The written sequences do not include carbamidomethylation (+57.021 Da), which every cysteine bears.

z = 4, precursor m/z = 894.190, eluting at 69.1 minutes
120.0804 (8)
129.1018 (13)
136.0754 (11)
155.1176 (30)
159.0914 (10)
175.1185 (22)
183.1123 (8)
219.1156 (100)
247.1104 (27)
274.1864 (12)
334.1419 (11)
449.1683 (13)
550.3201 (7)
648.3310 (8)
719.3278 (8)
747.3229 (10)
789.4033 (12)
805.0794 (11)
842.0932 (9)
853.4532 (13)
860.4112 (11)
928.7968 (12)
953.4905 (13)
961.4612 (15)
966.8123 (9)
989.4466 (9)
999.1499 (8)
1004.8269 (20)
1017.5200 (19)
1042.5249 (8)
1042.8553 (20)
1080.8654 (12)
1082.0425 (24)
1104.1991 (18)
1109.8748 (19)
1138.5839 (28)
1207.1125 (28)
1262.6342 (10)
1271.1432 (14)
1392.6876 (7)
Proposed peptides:
1) M[Oxidation]VSDINNGWQHLEQAEKGYEEWLLNEIRR (0.99)
Modifications: oxidation on M1
Explained intensity: 76%
Species: Homo sapiens
Observed mass: 3572.731 Da
Residues the ladder does not order: M1-V2, G8-W9, A15-E16, G18-E21, W22-R28
Ion assignments:
m/z 136.0754: imm(Y)
m/z 159.0914: imm(W)
m/z 175.1185: y1+
m/z 183.1123: b2-CH4SO+
m/z 219.1156: a2+
m/z 247.1104: b2+
m/z 334.1419: b3+
m/z 449.1683: b4+
m/z 550.3201: y8++
m/z 789.4033: y12++
m/z 805.0794: y19+++
m/z 853.4532: y13++
m/z 928.7968: y22+++
m/z 953.4905: y15++
m/z 966.8123: y23+++
m/z 1004.8269: y24+++
m/z 1017.5200: y16++
m/z 1042.5249: y25+++
m/z 1042.8553: y25+++ isotope
m/z 1080.8654: y26+++
m/z 1082.0425: y17++
m/z 1109.8748: y27+++
m/z 1138.5839: y18++
m/z 1207.1125: y19++
m/z 1262.6342: y20-NH3++
m/z 1271.1432: y20++
m/z 1392.6876: y22++

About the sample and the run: The sample was sourced from Homo sapiens. The sample: clinical group: histologically normal; time: fetal; material: heart; extract: basic reversed-phase peptide fractionation; method: basic reversed-phase fractionation, LTQ Orbitrap Elite; fraction: 14. Digestion protease: trypsin. The fragments were produced by HCD.